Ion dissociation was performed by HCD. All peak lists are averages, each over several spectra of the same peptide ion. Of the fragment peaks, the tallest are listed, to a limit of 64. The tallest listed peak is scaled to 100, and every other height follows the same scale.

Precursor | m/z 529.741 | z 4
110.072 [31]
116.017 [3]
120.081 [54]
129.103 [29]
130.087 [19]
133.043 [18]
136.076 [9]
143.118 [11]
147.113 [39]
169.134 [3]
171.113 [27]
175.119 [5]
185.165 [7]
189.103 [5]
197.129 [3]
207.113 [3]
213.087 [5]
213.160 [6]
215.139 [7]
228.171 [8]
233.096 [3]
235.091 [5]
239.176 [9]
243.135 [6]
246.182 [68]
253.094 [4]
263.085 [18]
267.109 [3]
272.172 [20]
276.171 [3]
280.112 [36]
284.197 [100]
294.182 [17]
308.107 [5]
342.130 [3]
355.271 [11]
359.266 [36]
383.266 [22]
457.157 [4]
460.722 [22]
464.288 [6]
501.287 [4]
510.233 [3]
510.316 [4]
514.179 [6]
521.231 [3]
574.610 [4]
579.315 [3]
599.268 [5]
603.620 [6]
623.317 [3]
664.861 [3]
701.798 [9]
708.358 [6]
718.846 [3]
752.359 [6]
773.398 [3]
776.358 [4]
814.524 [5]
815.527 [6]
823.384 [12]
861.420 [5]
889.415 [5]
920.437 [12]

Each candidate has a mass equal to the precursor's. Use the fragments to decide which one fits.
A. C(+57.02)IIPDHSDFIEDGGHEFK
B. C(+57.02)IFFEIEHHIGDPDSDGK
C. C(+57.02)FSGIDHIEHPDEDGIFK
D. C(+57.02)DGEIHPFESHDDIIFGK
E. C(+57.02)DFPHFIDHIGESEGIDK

Select C (C(+57.02)FSGIDHIEHPDEDGIFK). Compare the matched b and y ions: 4 for A, 2 for B, 14 for C, 2 for D and 1 for E.

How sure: 99%
Ion assignments: imm. H (110.072); imm. F (120.081); y1-H2O (129.103); y1-NH3 (130.087); a1 (133.043); y1 (147.113); y2-H2O (276.171); a2 (280.112); y2 (294.182); b2 (308.107); internal PDE (342.130); internal PDED (457.157); y8^2 (460.722); y4 (464.288); internal PDEDG (514.179); b9-H2O^2 (521.231); y15^3 (574.610); y5 (579.315); y16^3 (603.620); y6 (708.358); y12^2 (718.846); y13^2 (776.358); y7 (823.384); y15^2 (861.420); y8 (920.437)